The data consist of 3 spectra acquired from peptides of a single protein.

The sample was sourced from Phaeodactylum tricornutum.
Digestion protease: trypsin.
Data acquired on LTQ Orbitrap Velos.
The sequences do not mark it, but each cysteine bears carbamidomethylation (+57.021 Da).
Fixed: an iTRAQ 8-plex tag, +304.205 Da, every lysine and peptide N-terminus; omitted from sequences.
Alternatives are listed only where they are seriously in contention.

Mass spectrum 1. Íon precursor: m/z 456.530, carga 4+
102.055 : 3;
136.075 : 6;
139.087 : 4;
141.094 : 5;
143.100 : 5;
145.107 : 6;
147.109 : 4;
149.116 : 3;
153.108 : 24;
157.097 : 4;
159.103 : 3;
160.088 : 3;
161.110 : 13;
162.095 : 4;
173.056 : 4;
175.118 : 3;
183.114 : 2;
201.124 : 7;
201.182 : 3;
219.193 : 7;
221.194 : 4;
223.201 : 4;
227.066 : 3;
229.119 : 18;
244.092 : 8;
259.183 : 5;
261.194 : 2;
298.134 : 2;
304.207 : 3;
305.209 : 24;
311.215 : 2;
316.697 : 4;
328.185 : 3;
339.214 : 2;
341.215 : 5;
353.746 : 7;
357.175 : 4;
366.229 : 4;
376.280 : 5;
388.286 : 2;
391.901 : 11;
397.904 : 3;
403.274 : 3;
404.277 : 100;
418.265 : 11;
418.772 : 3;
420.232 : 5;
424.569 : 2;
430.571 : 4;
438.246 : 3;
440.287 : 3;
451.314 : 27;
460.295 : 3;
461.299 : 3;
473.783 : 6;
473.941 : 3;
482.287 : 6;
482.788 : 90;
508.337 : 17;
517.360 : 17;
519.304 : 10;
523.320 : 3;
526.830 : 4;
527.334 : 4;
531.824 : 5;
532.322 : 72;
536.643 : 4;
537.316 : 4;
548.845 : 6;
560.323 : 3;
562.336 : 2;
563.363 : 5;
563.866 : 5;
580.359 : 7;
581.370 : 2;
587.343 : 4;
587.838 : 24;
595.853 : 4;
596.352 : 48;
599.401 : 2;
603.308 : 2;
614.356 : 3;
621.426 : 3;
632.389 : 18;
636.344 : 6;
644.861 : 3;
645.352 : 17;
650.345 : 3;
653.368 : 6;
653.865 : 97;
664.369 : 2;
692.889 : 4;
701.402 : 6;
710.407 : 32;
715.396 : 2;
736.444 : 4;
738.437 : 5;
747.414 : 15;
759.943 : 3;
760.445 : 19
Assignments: 451.314 = y_1; 353.746 = y_3++; 418.265 = y_4++; 482.788 = y_5++; 532.322 = y_6++; 596.352 = y_7++; 397.904 = y_7+++; 653.865 = y_8++; 710.407 = y_9++; 473.941 = y_9+++; 404.277 = b_1; 517.360 = b_2; 632.389 = b_3; 760.445 = b_4; 473.783 = y_5-H2O++; 523.320 = y_6-H2O++; 587.343 = y_7-H2O++; 587.838 = y_7-NH3++; 644.861 = y_8-H2O++; 645.352 = y_8-NH3++; 701.402 = y_9-H2O++; 376.280 = a_1; 201.124 = internal LD-CO; 229.119 = internal LD; 244.092 = internal DQ; 357.175 = internal LDQ; 102.055 = E immonium; 305.209 = cleaved tag
Best match: VLDQVEEVRK [90%]

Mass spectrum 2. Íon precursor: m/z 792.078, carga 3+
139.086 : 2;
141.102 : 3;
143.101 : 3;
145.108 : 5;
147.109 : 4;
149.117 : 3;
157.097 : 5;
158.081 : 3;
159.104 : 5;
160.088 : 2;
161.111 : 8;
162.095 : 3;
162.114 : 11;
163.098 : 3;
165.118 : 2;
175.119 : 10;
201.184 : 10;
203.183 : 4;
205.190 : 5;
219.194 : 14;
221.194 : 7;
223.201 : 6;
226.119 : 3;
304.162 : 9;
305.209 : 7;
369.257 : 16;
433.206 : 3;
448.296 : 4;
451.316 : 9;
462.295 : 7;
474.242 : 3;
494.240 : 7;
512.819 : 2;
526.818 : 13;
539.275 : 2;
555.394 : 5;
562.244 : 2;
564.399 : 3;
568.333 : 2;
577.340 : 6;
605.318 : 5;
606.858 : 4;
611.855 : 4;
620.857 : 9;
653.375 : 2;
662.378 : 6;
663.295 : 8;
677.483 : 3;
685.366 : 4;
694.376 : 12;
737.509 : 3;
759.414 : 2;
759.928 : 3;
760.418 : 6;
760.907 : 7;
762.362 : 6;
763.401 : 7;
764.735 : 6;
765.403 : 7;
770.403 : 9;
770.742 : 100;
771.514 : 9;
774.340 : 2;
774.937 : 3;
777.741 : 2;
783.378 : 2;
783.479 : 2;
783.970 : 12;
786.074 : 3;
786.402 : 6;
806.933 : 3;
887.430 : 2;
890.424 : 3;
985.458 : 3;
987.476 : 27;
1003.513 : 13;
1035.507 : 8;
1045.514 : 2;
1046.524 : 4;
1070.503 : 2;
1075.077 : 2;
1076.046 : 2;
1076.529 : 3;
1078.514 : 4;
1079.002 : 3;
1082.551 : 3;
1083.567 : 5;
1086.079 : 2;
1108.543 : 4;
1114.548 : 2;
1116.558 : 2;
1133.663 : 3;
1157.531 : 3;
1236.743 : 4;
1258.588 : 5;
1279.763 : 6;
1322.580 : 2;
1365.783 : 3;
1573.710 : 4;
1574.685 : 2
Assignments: 175.119 = y_1; 304.162 = y_2; 433.206 = y_3; 562.244 = y_4; 663.295 = y_5; 762.362 = y_6; 890.424 = y_7; 987.476 = y_8; 494.240 = y_8++; 1322.580 = y_11; 737.509 = b_1; 369.257 = b_1++; 462.295 = b_2++; 526.818 = b_3++; 577.340 = b_4++; 620.857 = b_5++; 694.376 = b_6++; 806.933 = b_8++; 1070.503 = y_9-CH4SO; 1258.588 = y_11-CH4SO; 1573.710 = y_13-CH4SO; 568.333 = b_4-H2O++; 611.855 = b_5-H2O++; 685.366 = b_6-H2O++; 770.742 = p-CH4SO+++; 786.074 = p-H2O+++; 786.402 = p-NH3+++; 305.209 = cleaved tag
Best match: KWETSM[Oxidation]PQVTEEER [99%]

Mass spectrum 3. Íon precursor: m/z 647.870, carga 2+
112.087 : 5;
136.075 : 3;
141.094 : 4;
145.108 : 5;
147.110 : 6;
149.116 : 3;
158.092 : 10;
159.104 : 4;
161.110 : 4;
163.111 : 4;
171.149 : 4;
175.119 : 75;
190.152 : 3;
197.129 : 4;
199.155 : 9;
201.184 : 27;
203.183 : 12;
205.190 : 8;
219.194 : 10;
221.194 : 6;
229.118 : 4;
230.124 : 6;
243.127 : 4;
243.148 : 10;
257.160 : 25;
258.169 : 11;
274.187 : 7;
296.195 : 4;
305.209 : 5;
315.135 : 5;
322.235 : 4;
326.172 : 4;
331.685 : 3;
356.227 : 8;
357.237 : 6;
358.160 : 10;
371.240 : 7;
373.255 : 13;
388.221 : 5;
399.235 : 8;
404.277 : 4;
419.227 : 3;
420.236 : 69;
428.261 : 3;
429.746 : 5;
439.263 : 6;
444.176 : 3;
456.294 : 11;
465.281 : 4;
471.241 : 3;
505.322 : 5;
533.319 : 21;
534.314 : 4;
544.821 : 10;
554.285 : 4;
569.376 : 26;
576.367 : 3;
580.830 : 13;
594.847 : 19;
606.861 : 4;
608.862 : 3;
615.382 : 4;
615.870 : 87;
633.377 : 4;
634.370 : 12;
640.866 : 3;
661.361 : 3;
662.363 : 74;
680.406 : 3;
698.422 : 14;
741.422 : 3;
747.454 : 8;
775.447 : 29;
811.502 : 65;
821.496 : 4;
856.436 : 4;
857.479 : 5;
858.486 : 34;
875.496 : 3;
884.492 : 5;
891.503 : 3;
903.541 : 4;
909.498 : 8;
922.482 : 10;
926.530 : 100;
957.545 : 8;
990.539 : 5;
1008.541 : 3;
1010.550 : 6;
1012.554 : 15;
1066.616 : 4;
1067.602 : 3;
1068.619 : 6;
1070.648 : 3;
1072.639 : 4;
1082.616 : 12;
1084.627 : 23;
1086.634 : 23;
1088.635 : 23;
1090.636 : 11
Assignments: 175.119 = y_1; 274.187 = y_2; 373.255 = y_3; 633.377 = y_5; 875.496 = y_7; 420.236 = b_1; 533.319 = b_2; 662.363 = b_3; 775.447 = b_4; 922.482 = b_5; 158.092 = y_1-NH3; 257.160 = y_2-NH3; 356.227 = y_3-NH3; 456.294 = y_4-CH4SO; 569.376 = y_5-CH4SO; 811.502 = y_7-CH4SO; 857.479 = y_7-H2O; 858.486 = y_7-NH3; 429.746 = y_7-NH3++; 505.322 = a_2; 634.370 = a_3; 747.454 = a_4; 615.870 = p-CH4SO++; 112.087 = R-NH3 immonium; 305.209 = cleaved tag
Best match: DLELM[Oxidation]VVR [99%]

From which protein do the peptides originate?
Protein heat shock protein (HSP70G, B7GCE9).

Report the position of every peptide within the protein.
KWETSMPQVTEEER (798-811), VLDQVEEVRK (814-823), DLELMVVR (854-861).

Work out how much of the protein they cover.
In residues: 32 of 936, or 3%.